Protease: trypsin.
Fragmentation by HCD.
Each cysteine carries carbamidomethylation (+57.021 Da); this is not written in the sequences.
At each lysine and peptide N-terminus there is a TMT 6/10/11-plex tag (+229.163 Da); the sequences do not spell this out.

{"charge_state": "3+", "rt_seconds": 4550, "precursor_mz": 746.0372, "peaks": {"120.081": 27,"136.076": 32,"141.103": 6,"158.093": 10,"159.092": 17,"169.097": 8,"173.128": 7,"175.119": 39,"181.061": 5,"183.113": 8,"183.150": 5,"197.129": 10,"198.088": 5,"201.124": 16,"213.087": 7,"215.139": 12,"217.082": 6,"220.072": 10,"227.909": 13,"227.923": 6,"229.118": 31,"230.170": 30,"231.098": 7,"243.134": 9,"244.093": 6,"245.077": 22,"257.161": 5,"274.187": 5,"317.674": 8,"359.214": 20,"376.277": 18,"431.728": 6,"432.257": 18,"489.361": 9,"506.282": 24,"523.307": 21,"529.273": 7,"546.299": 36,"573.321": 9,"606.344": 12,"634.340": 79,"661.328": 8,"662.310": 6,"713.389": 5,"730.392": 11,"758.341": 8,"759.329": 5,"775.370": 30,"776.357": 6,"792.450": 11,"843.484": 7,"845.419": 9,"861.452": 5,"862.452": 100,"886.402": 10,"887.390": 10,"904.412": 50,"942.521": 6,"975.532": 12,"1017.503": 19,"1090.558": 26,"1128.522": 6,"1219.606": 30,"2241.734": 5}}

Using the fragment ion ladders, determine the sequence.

Charge 3+ and m/z 746.0372 put the neutral mass of the precursor at 2235.090 Da.

y-ion ladder, read starting at the C-terminus, from H2O plus a proton (19.018):
y1 175.119: +156.101 = R
y2 274.187: +99.068 = V
y4 432.257: +158.070 = a gap that fits A + S, or G + T (order open)
y5 546.299: +114.042 = N
y6 661.328: +115.029 = D
y7 775.370: +114.042 = N
y8 904.412: +129.042 = E
y9 1017.503: +113.091 = L/I
Step from the final y ion to the whole peptide (MH+): 1218.59 = residues left unassigned

With a proton (1.007) as the starting point, the b ladder from the N-terminus reads:
b1 359.214: +358.207 = E with the terminal +229.16
b2 506.282: +147.068 = F
b3 634.340: +128.058 = Q
b5 862.452: +228.112 = a gap that fits D + L/I, or E + V, or M + P (order open)
b6 975.532: +113.080 = L/I
b7 1090.558: +115.026 = D
b8 1219.606: +129.048 = E

Together the steps give EFQ{228.112}LDELENDN{158.070}VR, with each open stretch written as its mass. Each L may be isoleucine.

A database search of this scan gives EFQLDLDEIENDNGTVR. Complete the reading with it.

The gap of 228.112 is LD, calculated 228.111.
The gap of 158.070 is GT, calculated 158.069.
The peptide's calculated mass is 2235.086 Da.

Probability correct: 0.99
Identified fragments: y1 +R 175.119 | y2 +V 274.187 | y4 +GT 432.257 | y5 +N 546.299 | y6 +D 661.328 | y7 +N 775.370 | y8 +E 904.412 | y9 +I 1017.503 | b1 +E 359.214 | b2 +F 506.282 | b3 +Q 634.340 | b5 +LD 862.452 | b6 +L 975.532 | b7 +D 1090.558 | b8 +E 1219.606 | y1-NH3 158.093 | y2-NH3 257.161 | y5-NH3 529.273 | y7-NH3 758.341 | y8-H2O 886.402 | y8-NH3 887.390 | y10-H2O 1128.522 | b4-NH3 730.392 | b5-NH3 845.419 | a3 606.344 | internal TV-CO 173.128 | internal TV-H2O 183.113 | internal TV 201.124 | internal EI-CO 215.139 | internal DE-CO 217.082 | internal LD 229.118 | internal EI 243.134 | internal EN 244.093 | internal DE 245.077 | F immonium 120.081 | tag ion 230.170